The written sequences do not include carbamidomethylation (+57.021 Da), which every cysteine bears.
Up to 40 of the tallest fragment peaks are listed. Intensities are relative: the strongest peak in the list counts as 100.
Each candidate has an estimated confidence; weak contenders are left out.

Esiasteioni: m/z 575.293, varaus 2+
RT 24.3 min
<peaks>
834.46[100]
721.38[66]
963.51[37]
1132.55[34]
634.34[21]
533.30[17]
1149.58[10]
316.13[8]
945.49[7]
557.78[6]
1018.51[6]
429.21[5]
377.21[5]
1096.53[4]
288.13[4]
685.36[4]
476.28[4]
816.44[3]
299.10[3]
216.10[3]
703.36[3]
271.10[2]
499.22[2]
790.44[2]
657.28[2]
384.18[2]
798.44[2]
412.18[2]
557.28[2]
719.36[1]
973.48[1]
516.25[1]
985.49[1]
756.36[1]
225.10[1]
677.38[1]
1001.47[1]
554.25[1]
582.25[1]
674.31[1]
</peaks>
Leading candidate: WELSTGVTTR (prob. 0.99)
Chemical formula: C50H80N14O17
Theoretical neutral mass: 1148.5826 Da
Bonds covered: 7 of 9
Source protein: Guanine nucleotide-binding protein subunit beta-like protein (PDIGIT_LOCUS3301, A0A9W4U5K9)
Precursor neutral mass: 1148.571 Da
Peptide ends: one end was not made by the enzyme
Order not fixed by the main ion series: T8-R10
What each peak is:
mz,ion
834.46,y8
721.38,y7
963.51,y9
634.34,y6
533.30,y5
1149.58,parent
316.13,b2
945.49,y9-H2O
429.21,b3
377.21,y3
288.13,a2
476.28,y4
816.44,y8-H2O
703.36,y7-H2O
516.25,b4
674.31,b6

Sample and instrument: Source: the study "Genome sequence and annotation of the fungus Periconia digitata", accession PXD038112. Derived from Periconia digitata. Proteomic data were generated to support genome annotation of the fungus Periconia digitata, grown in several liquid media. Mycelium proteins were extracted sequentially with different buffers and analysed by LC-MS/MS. Mycelium ground in liquid nitrogen, sequential Tris/NaCl/urea/guanidine extraction, reduction, alkylation, trypsin digestion, C18 cleanup; nanoUHPLC timsTOF Pro PASEF DDA, Aurora C18 column, 57 min gradient. Recorded for this sample: strain: Y3 (CNCM I-4278); material: mycelium. Peptides were produced with trypsin as the protease. Note that the instrument was timsTOF Pro.